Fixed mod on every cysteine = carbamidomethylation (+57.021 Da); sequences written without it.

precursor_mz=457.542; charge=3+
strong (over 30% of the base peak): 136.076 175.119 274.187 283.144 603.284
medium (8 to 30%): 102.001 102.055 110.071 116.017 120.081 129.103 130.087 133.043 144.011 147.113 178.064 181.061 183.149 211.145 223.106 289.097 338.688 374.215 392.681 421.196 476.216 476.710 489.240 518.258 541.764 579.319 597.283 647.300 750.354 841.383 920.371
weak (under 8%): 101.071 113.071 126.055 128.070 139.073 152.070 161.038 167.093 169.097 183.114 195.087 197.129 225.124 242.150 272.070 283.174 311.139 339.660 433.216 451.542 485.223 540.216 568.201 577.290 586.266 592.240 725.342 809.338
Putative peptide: CQLQGHEEDVR (0.99)
PTMs: only the fixed ones
Formula: C54H87N19O21S
Intensity explained: 38%
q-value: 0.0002
Fragment ions: y2 = 274.187; y1 = 175.119; a1 = 133.043; y5 = 647.300; y10-NH3²⁺ = 597.283; y7²⁺ = 421.196; Imm-H = 110.071; y8-NH3²⁺ = 476.710; b2 = 289.097; y7 = 841.383; y9²⁺ = 541.764; y8-H2O²⁺ = 476.216; y4 = 518.258; Imm-E = 102.055; y6²⁺ = 392.681; Imm-Q = 101.071; b2-NH3 = 272.070; p-H2O³⁺ = 451.542; b9-H2O²⁺ = 540.216; y8²⁺ = 485.223

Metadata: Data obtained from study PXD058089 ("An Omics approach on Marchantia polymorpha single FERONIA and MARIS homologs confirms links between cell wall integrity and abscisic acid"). The sample material stems from Marchantia polymorpha. Conditions of this sample: run type: fraction series; material: thallus with rhizoids; pooled conditions: Tak-1, Tak-2, Mpfer-1, Mpmri-1; extract: strong cation exchange fractionation; fraction: SCX fraction 6. Proteins were proteolysed with trypsin. The fragmentation method was HCD, and the measurements were made on Q Exactive Plus.